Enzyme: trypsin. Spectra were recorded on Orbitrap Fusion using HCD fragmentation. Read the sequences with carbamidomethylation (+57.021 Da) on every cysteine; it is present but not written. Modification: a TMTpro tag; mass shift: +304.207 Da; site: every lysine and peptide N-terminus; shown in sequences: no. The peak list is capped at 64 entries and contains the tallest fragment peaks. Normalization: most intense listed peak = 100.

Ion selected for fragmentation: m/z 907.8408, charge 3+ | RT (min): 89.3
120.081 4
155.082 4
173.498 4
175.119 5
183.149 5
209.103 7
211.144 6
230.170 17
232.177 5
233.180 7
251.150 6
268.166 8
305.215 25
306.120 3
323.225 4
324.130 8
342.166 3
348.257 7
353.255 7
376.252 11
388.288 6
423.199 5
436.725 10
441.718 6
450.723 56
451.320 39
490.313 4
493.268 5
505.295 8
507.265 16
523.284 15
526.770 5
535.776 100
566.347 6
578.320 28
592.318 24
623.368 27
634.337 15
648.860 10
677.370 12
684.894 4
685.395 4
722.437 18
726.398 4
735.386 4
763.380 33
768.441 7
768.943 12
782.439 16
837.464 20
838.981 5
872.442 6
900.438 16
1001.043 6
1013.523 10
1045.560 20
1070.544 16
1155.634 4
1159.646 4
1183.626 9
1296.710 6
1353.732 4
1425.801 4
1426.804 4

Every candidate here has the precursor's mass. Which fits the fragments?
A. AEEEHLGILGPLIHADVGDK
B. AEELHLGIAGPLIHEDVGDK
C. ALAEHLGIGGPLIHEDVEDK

Final answer: A, AEEEHLGILGPLIHADVGDK.

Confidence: 0.99
Assigned peaks: 535.776 b7^2, 450.723 b5^2, 451.320 y1, 763.380 b4, 623.368 y3, 305.215 tag ion, 592.318 b8^2, 837.464 y5, 1045.560 y7, 722.437 y4, 507.265 b6^2, 900.438 b5, 782.439 b12^2, 1070.544 b7, 523.284 y7^2, 634.337 b3, 677.370 b10^2, 376.252 b1, 648.860 b9^2, 1013.523 b6, 1183.626 b8, 505.295 b2, 324.130 HAD internal, 268.166 LGP internal, 209.103 HA internal, 348.257 a1, 872.442 a5, 441.718 b5-H2O^2, 251.150 HL internal, 1296.710 b9, 211.144 PL internal, 566.347 y2, 526.770 b7-H2O^2, 183.149 PL-CO internal, 423.199 HADV internal, 838.981 b13^2, 1353.732 b10, 1155.634 a8, 1426.804 y11 13C, 735.386 a4, 685.395 y10^2 13C, 1425.801 y11, 155.082 GP internal, 684.894 y10^2